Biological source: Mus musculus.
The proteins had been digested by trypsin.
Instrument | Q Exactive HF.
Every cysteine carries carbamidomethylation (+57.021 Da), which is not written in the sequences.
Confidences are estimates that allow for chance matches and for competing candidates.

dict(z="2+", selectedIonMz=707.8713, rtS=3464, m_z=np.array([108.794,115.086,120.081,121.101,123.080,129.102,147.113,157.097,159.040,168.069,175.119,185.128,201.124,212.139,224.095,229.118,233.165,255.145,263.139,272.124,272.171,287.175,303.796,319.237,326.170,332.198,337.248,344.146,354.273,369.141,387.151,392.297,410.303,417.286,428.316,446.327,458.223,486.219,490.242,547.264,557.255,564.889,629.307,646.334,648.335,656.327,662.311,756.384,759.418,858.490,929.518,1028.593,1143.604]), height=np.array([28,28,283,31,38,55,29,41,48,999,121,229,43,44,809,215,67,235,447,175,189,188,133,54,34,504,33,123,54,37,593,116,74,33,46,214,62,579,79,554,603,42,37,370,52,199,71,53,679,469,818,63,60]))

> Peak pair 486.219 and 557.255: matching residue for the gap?
Difference 71.036, in line with alanine (A) (residue mass 71.037).

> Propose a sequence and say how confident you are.
[Carbamyl]-DLDVAVLVGSMPR, probability 90%

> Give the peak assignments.
VG-CO internal: 129.102
VG internal: 157.097
b1: 159.040
y1: 175.119
LD-CO internal: 201.124
LD internal: 229.118
y2-NH3: 255.145
b2: 272.124
y2: 272.171
b3-H2O: 369.141
b3: 387.151
a4: 458.223
b4: 486.219
y4: 490.242
y5: 547.264
b5: 557.255
y6-NH3: 629.307
y6: 646.334
b6: 656.327
y7: 759.418
y8: 858.490
y9: 929.518
y10: 1028.593
y11: 1143.604

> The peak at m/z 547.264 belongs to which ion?
Assignment for m/z 547.264: y5, i.e. the last 5 residues (GSMPR), charge 1+.

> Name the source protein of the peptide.
Malate dehydrogenase, cytoplasmic (Mdh1, P14152), residues 80 to 92.